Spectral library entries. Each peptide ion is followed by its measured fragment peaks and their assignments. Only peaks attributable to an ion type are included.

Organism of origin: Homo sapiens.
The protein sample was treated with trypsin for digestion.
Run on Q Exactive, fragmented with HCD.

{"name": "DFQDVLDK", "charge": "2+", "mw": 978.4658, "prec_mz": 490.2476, "mz_array": [72.08, 84.05, 84.08, 86.10, 88.04, 101.07, 120.08, 129.10, 130.09, 147.11, 187.11, 201.13, 215.10, 229.12, 235.11, 262.14, 263.10, 343.16, 350.19, 375.23, 474.29, 589.33, 699.37, 700.36, 717.39], "intensity_array": [43, 13, 15, 83, 39, 21, 57, 25, 11, 26, 7, 20, 6, 7, 100, 22, 9, 6, 4, 16, 6, 18, 5, 18, 16], "annotation": ["imm. V", "imm. Q-NH3", "imm. K-NH3", "imm. L/I", "a1", "imm. Q", "imm. F", "y1-H2O", "y1-NH3", "y1", "internal DV-CO", "internal LD-CO", "internal DV", "internal LD", "a2", "y2", "b2", "internal QDV", "y6-H2O²⁺", "y3", "y4", "y5", "y6-H2O", "y6-NH3", "y6"]}
How sure: 0.99

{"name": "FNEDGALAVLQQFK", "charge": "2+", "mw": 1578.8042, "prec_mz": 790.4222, "mz_array": [120.08, 129.10, 130.09, 147.12, 234.13, 242.15, 262.12, 294.19, 370.21, 374.15, 391.17, 405.22, 422.24, 533.28, 550.31, 663.39, 762.46, 801.35, 833.50, 946.59, 1074.62, 1189.66, 1318.70], "intensity_array": [100, 29, 9, 13, 8, 10, 31, 9, 6, 5, 7, 7, 10, 9, 11, 23, 19, 6, 32, 23, 15, 10, 9], "annotation": ["imm. F", "y1-H2O", "y1-NH3", "y1", "a2", "internal GAL", "b2", "y2", "internal LQQ", "b3-NH3", "b3", "y3-NH3", "y3", "y4-NH3", "y4", "y5", "y6", "b8-NH3", "y7", "y8", "y10", "y11", "y12"]}
How sure: 0.99

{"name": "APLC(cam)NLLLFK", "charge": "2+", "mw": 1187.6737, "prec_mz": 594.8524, "mz_array": [84.08, 86.10, 120.08, 129.10, 130.09, 141.10, 147.11, 169.10, 294.18, 388.17, 407.26, 501.26, 559.34, 598.31, 711.39, 747.48, 907.52, 1020.60], "intensity_array": [11, 100, 29, 36, 6, 13, 14, 14, 16, 3, 6, 4, 18, 4, 3, 4, 15, 12], "annotation": ["imm. K-NH3", "imm. L/I", "imm. F", "y1-H2O", "y1-NH3", "a2", "y1", "b2", "y2", "internal LC(cam)N", "y3", "internal LC(cam)NL", "y9²⁺", "internal PLC(cam)NL", "internal PLC(cam)NLL", "y6", "y7", "y8"]}
How sure: 0.99

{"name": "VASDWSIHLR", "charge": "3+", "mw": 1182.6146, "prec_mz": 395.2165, "mz_array": [86.10, 88.04, 110.07, 143.12, 159.09, 171.11, 175.12, 213.14, 261.16, 288.20, 313.20, 397.72, 406.24, 425.27, 463.75, 498.27, 507.27, 538.36, 625.38, 811.47, 926.49], "intensity_array": [100, 6, 21, 46, 61, 23, 30, 5, 4, 13, 4, 20, 16, 29, 5, 4, 10, 18, 56, 21, 10], "annotation": ["imm. L/I", "imm. D", "imm. H", "a2", "imm. W", "b2", "y1", "y3²⁺", "y4-NH3²⁺", "y2", "y5²⁺", "y6-NH3²⁺", "y6²⁺", "y3", "y7²⁺", "y8-H2O²⁺", "y8²⁺", "y4", "y5", "y6", "y7"]}
How sure: 0.99